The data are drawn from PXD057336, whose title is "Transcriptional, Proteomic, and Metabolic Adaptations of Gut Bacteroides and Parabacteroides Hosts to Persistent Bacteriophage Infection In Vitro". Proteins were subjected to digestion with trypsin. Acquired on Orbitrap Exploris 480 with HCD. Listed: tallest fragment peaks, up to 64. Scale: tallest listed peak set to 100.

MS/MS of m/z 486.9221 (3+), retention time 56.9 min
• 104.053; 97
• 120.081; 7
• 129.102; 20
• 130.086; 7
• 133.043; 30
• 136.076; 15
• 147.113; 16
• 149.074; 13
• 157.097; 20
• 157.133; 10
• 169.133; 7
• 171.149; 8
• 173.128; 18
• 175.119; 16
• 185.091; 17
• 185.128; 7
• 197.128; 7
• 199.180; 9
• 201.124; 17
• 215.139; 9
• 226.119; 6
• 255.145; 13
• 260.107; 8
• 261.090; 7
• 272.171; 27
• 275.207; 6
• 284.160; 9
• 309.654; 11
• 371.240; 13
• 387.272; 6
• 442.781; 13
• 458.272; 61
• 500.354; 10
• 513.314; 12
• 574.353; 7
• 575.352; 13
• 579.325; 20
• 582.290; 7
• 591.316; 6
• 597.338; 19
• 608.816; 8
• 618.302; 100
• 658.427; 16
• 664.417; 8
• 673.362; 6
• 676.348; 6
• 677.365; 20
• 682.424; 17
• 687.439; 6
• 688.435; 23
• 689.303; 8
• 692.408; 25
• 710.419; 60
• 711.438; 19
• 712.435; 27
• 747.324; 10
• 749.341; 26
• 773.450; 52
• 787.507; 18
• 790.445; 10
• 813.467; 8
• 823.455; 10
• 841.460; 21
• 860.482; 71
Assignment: EIRPTLMC[Carbamidomethyl]SVPR
Confidence in the match: 0.99
Chemical formula: C61H107N19O18S2
Matched intensity: 51%
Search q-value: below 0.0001
Neutral mass: 1457.744 Da
Order not shown by the fragments: E1-I2, R3-T5
What each peak is: 175.119 -> y1 | 272.171 -> y2 | 371.240 -> y3 | 458.272 -> y4 | 618.302 -> y5 | 309.654 -> y5++ | 749.341 -> y6 | 608.816 -> y10++ | 597.338 -> b5 | 710.419 -> b6 | 841.460 -> b7 | 255.145 -> y2-NH3 | 579.325 -> b5-H2O | 692.408 -> b6-H2O | 823.455 -> b7-H2O | 215.139 -> a2 | 682.424 -> a6 | 813.467 -> a7 | 169.133 -> VP-CO internal | 197.128 -> VP internal | 284.160 -> SVP internal | 104.053 -> imm(M) | 133.043 -> imm(C(cam))
Another precursor seems to contribute: ISDGTLVLR (2+, m/z 487.29): 201.124 -> b2 | 387.272 -> y3 | 500.354 -> y4 | 658.427 -> y6 | 773.450 -> y7 | 860.482 -> y8